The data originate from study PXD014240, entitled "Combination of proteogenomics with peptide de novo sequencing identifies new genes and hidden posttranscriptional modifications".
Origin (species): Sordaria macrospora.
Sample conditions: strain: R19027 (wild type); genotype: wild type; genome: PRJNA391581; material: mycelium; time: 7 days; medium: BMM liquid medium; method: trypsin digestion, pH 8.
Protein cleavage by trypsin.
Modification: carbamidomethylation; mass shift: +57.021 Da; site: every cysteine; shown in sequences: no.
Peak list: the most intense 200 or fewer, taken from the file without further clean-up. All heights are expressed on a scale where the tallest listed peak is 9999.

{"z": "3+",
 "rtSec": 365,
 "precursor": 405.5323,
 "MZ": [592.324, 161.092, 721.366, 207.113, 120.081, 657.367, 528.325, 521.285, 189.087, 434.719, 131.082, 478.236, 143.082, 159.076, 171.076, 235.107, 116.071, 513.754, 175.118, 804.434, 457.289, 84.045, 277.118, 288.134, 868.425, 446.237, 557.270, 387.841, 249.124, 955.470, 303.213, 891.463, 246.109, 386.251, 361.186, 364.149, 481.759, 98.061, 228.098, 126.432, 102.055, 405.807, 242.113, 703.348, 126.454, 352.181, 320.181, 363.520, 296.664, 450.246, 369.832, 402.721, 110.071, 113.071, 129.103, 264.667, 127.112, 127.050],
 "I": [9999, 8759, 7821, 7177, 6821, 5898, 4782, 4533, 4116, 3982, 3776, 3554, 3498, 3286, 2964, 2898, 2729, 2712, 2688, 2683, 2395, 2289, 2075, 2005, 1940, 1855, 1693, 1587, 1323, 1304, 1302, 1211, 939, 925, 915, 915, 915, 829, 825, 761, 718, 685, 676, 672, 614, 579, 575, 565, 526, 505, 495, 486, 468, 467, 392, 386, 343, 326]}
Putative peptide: TSASFEAAM[+15.9949]KR - 0.99
Modifications: oxidation on M9; Error: -0.9 ppm; Share of listed intensity explained: 90%; Cleavages seen: 10 of 10; Source protein: Pyrimidine-specific carbamoyl phosphate synthase-aspartate carbamoyl transferase (SMACR_00930, A0A8S8ZWV7); Location: 1582-1592; Neutral mass: 1213.575 Da
Ions assigned: 592.324 = y5 | 161.092 = a2 | 721.366 = y6 | 207.113 = internal SF-CO | 120.081 = immonium F | 657.367 = y6-CH4SO | 528.325 = y5-CH4SO | 521.285 = y4 | 189.087 = b2 | 434.719 = y7^2 | 131.082 = internal SA-CO | 478.236 = y8^2 | 143.082 = internal AA | 159.076 = internal SA | 171.076 = b2-H2O | 235.107 = internal SF | 513.754 = y9^2 | 175.118 = y1 | 804.434 = y7-CH4SO | 457.289 = y4-CH4SO | 84.045 = immonium E-H2O | 277.118 = internal FE | 868.425 = y7 | 446.237 = y8-CH4SO^2 | 557.270 = y10^2 | 249.124 = internal FE-CO | 955.470 = y8 | 303.213 = y2 | 891.463 = y8-CH4SO | 246.109 = internal SAS | 386.251 = y3-CH4SO | 361.186 = y6^2 | 364.149 = internal SFE | 228.098 = internal SAS-H2O | 102.055 = immonium E | 242.113 = b3-H2O | 703.348 = y6-H2O | 352.181 = y6-H2O^2 | 296.664 = y5^2 | 450.246 = y3 | 402.721 = y7-CH4SO^2 | 264.667 = y5-CH4SO^2